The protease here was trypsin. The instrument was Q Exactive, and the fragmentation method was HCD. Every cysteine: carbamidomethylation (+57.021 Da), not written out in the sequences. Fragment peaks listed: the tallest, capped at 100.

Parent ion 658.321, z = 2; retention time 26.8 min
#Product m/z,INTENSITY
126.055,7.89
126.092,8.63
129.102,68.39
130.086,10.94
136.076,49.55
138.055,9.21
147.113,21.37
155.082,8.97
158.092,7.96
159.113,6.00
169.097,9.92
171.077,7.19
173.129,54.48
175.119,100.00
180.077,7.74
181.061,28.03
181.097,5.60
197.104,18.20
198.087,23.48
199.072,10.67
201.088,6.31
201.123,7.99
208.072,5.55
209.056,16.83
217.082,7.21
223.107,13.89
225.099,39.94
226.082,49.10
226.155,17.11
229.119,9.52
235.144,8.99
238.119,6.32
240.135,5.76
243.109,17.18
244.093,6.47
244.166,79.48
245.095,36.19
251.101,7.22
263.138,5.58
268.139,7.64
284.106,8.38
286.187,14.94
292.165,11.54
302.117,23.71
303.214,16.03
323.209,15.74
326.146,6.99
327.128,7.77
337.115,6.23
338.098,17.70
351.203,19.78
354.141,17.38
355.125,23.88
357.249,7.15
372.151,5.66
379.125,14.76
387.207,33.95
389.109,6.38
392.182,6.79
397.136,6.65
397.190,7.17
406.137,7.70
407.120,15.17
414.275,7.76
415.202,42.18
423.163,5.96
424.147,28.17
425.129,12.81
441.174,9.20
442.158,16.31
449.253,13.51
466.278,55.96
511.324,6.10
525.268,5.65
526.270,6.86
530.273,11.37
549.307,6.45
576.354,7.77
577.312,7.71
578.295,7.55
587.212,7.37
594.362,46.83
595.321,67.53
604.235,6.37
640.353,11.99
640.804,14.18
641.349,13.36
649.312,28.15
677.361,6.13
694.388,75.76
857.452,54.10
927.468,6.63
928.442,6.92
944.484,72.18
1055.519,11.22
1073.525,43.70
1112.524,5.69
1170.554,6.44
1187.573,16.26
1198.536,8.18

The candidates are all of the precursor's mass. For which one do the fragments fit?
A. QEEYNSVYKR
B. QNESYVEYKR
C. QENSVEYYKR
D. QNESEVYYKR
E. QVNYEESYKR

The answer is B, QNESYVEYKR. b and y ions matched to peaks: 4 for A, 11 for B, 7 for C, 9 for D and 4 for E.

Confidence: firm, 99%
Peak annotations: y1 = 175.119; y2 = 303.214; y3 = 466.278; y4 = 595.321; y5 = 694.388; y6 = 857.452; y7 = 944.484; y8 = 1073.525; y9 = 1187.573; b2 = 243.109; b3 = 372.151; y1-17 = 158.092; y2-17 = 286.187; y3-17 = 449.253; y4-18 = 577.312; y4-17 = 578.295; y5-17 = 677.361; y8-18 = 1055.519; y9-17 = 1170.554; b2-18 = 225.099; b2-17 = 226.082; b3-18 = 354.141; b3-17 = 355.125; b4-18 = 441.174; b4-17 = 442.158; b5-18 = 604.235; precursor-18(2+) = 649.312; ES-18 internal = 199.072; VE-28 internal = 201.123; ES internal = 217.082; SY-28 internal = 223.107; VE internal = 229.119; YV-28 internal = 235.144; NE internal = 244.093; SY internal = 251.101; YV internal = 263.138; YK internal = 292.165; YVE internal = 392.182; immonium Y = 136.076